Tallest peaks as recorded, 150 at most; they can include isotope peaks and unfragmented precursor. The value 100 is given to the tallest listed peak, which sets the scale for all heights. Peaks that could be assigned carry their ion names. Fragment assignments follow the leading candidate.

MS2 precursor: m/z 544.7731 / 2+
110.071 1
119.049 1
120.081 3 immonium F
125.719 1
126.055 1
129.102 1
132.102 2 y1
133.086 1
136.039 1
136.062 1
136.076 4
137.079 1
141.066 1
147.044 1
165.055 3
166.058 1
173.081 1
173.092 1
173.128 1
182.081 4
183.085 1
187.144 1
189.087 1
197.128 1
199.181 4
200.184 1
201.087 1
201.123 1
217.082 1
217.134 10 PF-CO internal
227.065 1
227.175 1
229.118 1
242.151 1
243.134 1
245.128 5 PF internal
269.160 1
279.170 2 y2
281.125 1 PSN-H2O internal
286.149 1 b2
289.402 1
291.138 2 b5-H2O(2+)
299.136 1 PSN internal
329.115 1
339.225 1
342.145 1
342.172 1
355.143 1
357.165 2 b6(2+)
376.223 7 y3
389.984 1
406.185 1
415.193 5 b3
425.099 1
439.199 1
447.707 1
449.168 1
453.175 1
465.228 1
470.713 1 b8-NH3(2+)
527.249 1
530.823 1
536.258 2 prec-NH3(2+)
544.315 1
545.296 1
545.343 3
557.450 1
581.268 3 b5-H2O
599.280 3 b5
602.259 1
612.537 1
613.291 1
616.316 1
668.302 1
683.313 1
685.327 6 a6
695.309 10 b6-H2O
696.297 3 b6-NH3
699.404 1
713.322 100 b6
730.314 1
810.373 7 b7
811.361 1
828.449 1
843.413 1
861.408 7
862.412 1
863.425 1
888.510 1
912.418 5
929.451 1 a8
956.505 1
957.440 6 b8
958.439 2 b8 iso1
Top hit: REEPSNPFL
Conf.: near certain
Modifications: none | Elemental formula: C48H73N13O16 | Theoretical neutral mass: 1087.5298 Da | Precursor mass error: +1.7 ppm | Backbone bonds with an ion: 6 of 8 | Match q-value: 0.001 | Protein: Lysine-specific demethylase 3B (KDM3B, Q7LBC6) | Residues: 630-638 | Observed mass: 1087.532 Da | Order not fixed by the main ion series: R1-E2, P4-S5

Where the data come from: The sample is from Homo sapiens. Sample details: material: primary tumor tissue (colon); clinical group: colorectal adenocarcinoma; extract: HLA class I peptides (W6/32 immunoprecipitation). No protease was added before measurement. Which instrument? Orbitrap Ascend.